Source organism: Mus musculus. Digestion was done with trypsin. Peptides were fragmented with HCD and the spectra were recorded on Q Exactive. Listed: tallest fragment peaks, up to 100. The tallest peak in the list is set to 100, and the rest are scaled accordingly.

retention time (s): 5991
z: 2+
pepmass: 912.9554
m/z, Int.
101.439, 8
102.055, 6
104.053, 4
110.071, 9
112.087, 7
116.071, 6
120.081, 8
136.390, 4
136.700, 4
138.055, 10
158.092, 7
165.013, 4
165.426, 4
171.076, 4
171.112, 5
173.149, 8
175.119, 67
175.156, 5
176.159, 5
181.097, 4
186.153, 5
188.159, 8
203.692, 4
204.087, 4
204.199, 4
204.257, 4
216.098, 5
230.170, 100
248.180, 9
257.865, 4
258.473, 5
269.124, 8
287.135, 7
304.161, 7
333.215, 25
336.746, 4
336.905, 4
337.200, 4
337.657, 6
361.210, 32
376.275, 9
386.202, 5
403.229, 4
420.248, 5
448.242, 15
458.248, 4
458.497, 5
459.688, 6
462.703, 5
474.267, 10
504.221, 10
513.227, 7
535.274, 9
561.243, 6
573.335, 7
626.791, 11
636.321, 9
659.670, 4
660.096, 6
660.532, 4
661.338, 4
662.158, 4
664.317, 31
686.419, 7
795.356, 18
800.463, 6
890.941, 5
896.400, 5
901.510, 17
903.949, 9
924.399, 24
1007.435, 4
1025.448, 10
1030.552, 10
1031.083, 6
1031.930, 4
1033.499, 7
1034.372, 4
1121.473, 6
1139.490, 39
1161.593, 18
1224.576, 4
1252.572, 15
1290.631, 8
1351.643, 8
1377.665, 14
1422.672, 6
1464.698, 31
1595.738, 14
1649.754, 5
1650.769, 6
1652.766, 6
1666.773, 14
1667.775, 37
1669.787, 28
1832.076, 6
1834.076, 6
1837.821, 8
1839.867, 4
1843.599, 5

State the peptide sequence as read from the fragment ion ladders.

The precursor sits at m/z 912.9554 with charge 2+, so the neutral mass is 1823.896 Da.

y series read C-terminus first; origin at water plus a proton (19.018):
y1 175.119: +156.101 = R
y2 304.161: +129.042 = E
y3 403.229: +99.068 = V
y4 474.267: +71.038 = A
y5 573.335: +99.068 = V
y6 686.419: +113.084 = L/I
y7 800.463: +114.044 = N
y8 901.510: +101.047 = T
y9 1030.552: +129.042 = E
y10 1161.593: +131.041 = M
y11 1290.631: +129.038 = E
y12 1377.665: +87.034 = S
y13 1464.698: +87.033 = S
What is left from the last y ion to MH+: 360.21 = M with the terminal +229.16

b series, N-terminal residue first, counted from a proton (1.007):
b1 361.210: +360.203 = M with the terminal +229.16
b2 448.242: +87.032 = S
b3 535.274: +87.032 = S
b4 664.317: +129.043 = E
b5 795.356: +131.039 = M
b6 924.399: +129.043 = E
b7 1025.448: +101.049 = T
b8 1139.490: +114.042 = N
b9 1252.572: +113.082 = L/I
b10 1351.643: +99.071 = V
b11 1422.672: +71.029 = A
From: last b ion; to: whole peptide (MH+ - H2O); difference: 384.22 = an unread stretch

The matched sequence, [+229.1629]-MSSEMETNIVAVER, has a theoretical mass of 1823.896 Da. The steps do not tell L from I, so the letters chosen there are not shown by the ladders.

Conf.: 0.99
Fragment ions: 175.119 y1 | 304.161 y2 | 403.229 y3 | 474.267 y4 | 573.335 y5 | 686.419 y6 | 800.463 y7 | 901.510 y8 | 1030.552 y9 | 1161.593 y10 | 1290.631 y11 | 1377.665 y12 | 1464.698 y13 | 361.210 b1 | 448.242 b2 | 535.274 b3 | 664.317 b4 | 795.356 b5 | 924.399 b6 | 1025.448 b7 | 1139.490 b8 | 1252.572 b9 | 1351.643 b10 | 1422.672 b11 | 158.092 y1-17 | 287.135 y2-17 | 386.202 y3-17 | 1007.435 b7-18 | 1121.473 b8-18 | 333.215 a1 | 420.248 a2 | 636.321 a4 | 896.400 a6 | 1224.576 a9 | 903.949 precursor-18^2+ | 171.112 int. VA | 216.098 int. TN | 102.055 immonium E | 104.053 immonium M | 112.087 immonium R-17 | 230.170 tag ion